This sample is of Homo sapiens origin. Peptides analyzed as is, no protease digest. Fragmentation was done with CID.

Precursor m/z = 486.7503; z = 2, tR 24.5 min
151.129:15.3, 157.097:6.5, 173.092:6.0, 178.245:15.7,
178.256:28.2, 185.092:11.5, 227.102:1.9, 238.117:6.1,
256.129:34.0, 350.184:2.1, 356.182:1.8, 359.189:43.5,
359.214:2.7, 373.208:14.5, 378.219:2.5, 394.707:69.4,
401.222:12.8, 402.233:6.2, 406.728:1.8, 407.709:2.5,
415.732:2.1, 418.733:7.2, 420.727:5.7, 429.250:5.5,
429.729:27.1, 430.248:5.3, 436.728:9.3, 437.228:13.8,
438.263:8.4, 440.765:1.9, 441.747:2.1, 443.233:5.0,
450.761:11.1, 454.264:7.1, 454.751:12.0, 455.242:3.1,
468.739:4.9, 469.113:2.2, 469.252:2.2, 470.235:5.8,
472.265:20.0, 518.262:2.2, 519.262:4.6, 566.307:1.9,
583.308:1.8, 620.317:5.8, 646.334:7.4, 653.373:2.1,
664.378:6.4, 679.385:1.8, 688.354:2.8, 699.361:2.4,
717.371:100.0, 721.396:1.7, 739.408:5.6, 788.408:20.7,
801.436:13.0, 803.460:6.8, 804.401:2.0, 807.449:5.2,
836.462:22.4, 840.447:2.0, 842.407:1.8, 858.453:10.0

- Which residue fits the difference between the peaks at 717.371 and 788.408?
  The interval measures 71.037 and matches alanine (A), residue mass 71.037.

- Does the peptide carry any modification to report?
  Yes, list oxidation on M10.

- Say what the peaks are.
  {"620.317": "y6", "717.371": "y7", "359.189": "y7²⁺", "788.408": "y8", "394.707": "y8²⁺", "443.233": "y9²⁺", "185.092": "b2", "256.129": "b3", "566.307": "b6", "679.385": "b7", "807.449": "b9", "173.092": "y2-CH4SO", "653.373": "y7-CH4SO", "238.117": "b3-H2O", "157.097": "a2", "454.751": "precursor-CH4SO²⁺"}

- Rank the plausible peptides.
  - SPAPGRLGAM[Oxidation] 0.99

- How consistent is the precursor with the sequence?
  Against the calculated m/z of 486.7502, the error is +0.2 ppm.

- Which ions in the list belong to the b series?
  b2, b3, b6, b7 and b9.